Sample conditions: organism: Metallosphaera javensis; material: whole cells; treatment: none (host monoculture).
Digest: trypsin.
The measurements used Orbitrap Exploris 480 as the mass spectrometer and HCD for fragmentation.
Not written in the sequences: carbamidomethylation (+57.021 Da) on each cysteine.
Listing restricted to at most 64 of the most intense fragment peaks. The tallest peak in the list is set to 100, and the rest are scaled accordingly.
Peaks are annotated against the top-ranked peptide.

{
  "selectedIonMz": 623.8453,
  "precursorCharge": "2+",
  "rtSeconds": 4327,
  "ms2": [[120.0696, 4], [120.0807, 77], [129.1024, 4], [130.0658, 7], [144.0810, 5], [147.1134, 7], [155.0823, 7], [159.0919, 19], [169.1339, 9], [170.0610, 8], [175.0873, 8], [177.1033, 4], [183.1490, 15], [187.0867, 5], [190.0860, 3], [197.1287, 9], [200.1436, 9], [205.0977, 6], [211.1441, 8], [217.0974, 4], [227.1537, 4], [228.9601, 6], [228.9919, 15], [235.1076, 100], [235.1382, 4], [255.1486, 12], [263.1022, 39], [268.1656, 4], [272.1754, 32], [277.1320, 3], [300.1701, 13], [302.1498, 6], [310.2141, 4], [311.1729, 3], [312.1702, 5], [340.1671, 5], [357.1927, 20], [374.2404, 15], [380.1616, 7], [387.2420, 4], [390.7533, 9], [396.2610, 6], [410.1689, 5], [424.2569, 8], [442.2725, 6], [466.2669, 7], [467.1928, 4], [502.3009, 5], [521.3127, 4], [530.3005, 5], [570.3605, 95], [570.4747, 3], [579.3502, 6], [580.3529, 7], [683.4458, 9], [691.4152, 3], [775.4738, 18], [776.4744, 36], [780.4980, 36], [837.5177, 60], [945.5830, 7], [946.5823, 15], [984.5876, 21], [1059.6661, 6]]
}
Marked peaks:
- y1 +K, 147.1134
- y4 +GGL, 374.2404
- y6 +PV, 570.3605
- y7 +L, 683.4458
- y8 +P, 780.4980
- y8²⁺, 390.7533
- y9 +G, 837.5177
- y10 +F, 984.5876
- b2 +DF, 263.1022
- b3 +F, 410.1689
- b4 +G, 467.1928
- y1-H2O, 129.1024
- a2, 235.1076
- int(GP), 155.0823
- int(PV-CO), 169.1339
- int(FG-CO), 177.1033
- int(PL-CO), 183.1490
- int(PV), 197.1287
- int(FG), 205.0977
- int(PL), 211.1441
- int(GPL), 268.1656
- int(FGP), 302.1498
- int(LPV), 310.2141
- int(PVGG), 311.1729
- int(PVGGL), 424.2569
- Imm-F, 120.0807
Best match: DFFGPLPVGGLK
P(correct): 99%
Chemical formula: C61H91N13O15
Calculated monoisotopic mass: 1245.6758 Da
Error: +0.2 ppm
Backbone bonds with an ion: 7 of 11
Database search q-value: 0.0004
Precursor neutral mass: 1245.676 Da
Looks chimeric with: WLGIPVLGYVK (2+), giving b2 300.1701, b3 357.1927, y4 466.2669, y5 579.3502, y7 775.4738, y9 945.5830